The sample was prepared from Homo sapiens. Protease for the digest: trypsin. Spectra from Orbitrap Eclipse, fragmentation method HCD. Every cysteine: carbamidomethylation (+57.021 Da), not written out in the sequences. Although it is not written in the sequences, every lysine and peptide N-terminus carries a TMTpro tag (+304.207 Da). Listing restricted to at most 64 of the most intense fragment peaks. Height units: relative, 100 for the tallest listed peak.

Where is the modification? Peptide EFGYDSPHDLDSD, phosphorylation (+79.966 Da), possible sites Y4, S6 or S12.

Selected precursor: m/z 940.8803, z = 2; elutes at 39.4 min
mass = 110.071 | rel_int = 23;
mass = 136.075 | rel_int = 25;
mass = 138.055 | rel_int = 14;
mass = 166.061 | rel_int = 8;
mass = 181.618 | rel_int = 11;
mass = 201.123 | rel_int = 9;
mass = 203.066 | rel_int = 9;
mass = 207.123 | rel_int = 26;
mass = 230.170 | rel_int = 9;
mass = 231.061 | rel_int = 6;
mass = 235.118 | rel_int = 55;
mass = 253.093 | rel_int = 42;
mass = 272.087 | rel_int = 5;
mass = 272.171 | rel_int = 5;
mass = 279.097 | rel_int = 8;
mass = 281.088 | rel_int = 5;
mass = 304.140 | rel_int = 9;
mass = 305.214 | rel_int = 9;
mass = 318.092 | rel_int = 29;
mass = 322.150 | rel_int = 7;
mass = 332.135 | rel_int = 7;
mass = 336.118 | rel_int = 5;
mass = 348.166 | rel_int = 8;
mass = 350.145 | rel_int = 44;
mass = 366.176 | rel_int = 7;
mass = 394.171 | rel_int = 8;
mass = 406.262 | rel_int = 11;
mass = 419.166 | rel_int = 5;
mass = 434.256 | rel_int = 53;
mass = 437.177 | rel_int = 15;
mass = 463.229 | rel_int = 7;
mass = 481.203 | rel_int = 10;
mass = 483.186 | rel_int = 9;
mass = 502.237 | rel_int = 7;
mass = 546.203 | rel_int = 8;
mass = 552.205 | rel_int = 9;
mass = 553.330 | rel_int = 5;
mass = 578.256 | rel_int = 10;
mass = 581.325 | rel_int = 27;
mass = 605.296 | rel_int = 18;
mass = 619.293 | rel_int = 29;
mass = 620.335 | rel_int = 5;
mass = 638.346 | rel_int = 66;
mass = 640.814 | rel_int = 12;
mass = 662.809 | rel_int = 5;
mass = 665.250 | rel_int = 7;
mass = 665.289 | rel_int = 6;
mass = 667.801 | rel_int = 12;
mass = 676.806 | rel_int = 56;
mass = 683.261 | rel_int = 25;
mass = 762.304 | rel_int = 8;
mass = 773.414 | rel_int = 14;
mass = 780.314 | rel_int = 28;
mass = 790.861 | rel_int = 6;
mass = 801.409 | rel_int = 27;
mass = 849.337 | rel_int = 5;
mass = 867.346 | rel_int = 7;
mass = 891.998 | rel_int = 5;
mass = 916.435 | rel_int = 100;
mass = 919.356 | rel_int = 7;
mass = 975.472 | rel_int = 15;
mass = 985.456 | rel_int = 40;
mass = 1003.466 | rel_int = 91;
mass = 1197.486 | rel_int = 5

b8++ at 619.293, b9++ at 676.806 and b6 at 1003.466: consistent with S12, not with S6. Modification at S12 explains b9++ at 676.806, b5 at 916.435 and b6 at 1003.466; modification at Y4 does not. The residue carrying it is S12: EFGYDSPHDLDS[Phospho]D.

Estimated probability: 0.99
Fragment annotation: 110.071 [immonium H], 136.075 [immonium Y], 203.066 [y2-H3PO4], 207.123 [internal PH-CO], 235.118 [internal PH], 253.093 [internal HD], 279.097 [internal YD], 304.140 [internal SPH-H2O], 305.214 [intact tag], 318.092 [y3-H3PO4], 322.150 [internal SPH], 336.118 [internal GYD], 350.145 [internal PHD], 366.176 [internal HDL], 406.262 [a1], 434.256 [b1], 437.177 [internal DSPH], 463.229 [internal PHDL], 481.203 [internal HDLD], 483.186 [internal FGYD], 546.203 [y5-H3PO4], 553.330 [a2], 578.256 [internal PHDLD], 581.325 [b2], 619.293 [b8++], 620.335 [b3-H2O], 638.346 [b3], 667.801 [b9-H2O++], 676.806 [b9++], 683.261 [y6-H3PO4], 773.414 [a4], 780.314 [y7-H3PO4], 790.861 [b11++], 801.409 [b4], 867.346 [y8-H3PO4], 916.435 [b5], 975.472 [a6], 985.456 [b6-H2O], 1003.466 [b6]